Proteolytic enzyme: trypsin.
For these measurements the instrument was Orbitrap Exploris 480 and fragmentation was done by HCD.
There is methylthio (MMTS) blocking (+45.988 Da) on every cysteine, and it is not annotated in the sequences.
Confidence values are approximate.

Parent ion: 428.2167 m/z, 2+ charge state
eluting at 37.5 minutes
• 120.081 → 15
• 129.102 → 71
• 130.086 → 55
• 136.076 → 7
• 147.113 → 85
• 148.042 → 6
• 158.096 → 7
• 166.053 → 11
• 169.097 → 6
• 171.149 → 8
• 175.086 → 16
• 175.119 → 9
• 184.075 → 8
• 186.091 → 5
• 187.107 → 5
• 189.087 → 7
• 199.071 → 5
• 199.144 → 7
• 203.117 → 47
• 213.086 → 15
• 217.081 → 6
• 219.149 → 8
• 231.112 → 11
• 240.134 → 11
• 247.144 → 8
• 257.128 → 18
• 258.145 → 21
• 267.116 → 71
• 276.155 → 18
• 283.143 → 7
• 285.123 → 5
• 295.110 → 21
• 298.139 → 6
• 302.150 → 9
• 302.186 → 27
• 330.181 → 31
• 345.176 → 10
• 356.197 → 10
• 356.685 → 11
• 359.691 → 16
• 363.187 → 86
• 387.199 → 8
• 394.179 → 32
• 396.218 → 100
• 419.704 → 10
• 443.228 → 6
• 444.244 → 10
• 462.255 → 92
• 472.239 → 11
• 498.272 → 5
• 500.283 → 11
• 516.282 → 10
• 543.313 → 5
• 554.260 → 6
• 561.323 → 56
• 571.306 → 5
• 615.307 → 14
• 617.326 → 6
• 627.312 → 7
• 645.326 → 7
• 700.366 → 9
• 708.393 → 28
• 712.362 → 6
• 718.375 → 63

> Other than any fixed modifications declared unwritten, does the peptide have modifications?
Reportable modification: yes; oxidation on M1.

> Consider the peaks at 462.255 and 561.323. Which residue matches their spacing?
The gap is 99.068, which matches valine (V), residue mass 99.068.

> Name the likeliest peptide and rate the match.
M[Oxidation]FVVSEK
Chance of being right: 99%
Also possible: n/a

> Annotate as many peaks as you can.
120.081 (imm. F); 129.102 (y1-H2O); 130.086 (y1-NH3); 147.113 (y1); 169.097 (int VS-H2O); 171.149 (int VV-CO); 187.107 (int VS); 189.087 (int SE-CO); 199.071 (int SE-H2O); 199.144 (int VV); 217.081 (int SE); 219.149 (int FV-CO); 231.112 (b2-CH4SO); 247.144 (int FV); 258.145 (y2-H2O); 267.116 (a2); 276.155 (y2); 295.110 (b2); 330.181 (b3-CH4SO); 345.176 (y3-H2O); 363.187 (y3); 394.179 (b3); 396.218 (precursor-CH4SO^2); 419.704 (precursor-NH3^2); 444.244 (y4-H2O); 462.255 (y4); 516.282 (b5-CH4SO); 543.313 (y5-H2O); 561.323 (y5); 645.326 (b6-CH4SO); 708.393 (y6)

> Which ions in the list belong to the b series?
b2 and b3.

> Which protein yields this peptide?
AIG1-type G domain-containing protein (AXG93_3296s1110, A0A176WM66), residues 1341 to 1347.

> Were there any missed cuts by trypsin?
It has none.

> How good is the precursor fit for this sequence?
Calc. m/z 428.2177, error -2.3 ppm.